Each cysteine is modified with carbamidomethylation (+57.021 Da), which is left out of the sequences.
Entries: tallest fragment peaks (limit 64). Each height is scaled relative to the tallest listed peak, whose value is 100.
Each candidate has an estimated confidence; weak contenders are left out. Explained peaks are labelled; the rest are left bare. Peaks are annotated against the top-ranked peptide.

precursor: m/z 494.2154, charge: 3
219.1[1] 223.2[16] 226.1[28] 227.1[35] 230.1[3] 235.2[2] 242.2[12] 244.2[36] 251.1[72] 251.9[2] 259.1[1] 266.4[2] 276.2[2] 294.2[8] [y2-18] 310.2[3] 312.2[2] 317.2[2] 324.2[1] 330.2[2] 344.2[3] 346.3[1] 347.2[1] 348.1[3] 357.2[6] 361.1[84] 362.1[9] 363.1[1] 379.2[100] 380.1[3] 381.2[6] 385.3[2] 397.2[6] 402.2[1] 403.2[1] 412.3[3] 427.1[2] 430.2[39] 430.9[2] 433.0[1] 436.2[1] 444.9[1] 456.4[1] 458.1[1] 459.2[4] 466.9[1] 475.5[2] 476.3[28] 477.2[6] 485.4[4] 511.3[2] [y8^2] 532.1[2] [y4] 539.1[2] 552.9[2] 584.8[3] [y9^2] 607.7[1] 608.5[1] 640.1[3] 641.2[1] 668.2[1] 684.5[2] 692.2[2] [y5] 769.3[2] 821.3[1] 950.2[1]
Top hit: LAQM[Oxidation]AEECGYHR, 90%
Chemical formula: C60H93N19O21S2; Calculated mass: 1479.6235 Da; Error: +0.6 ppm; Backbone bonds with an ion: 4 of 11; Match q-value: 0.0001; Species: Bacillus subtilis; Precursor neutral mass: 1479.624 Da

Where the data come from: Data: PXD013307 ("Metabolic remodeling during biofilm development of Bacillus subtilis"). The sample originates from Bacillus subtilis subsp. subtilis NCIB 3610 = ATCC 6051 = DSM 10. Sample conditions: strain: NCIB 3610; material: pellicle biofilm cells; time: 28 h. Enzyme used for proteolysis: trypsin. Frag. method: HCD. MS2 resolution: low (0.5 m/z tolerance).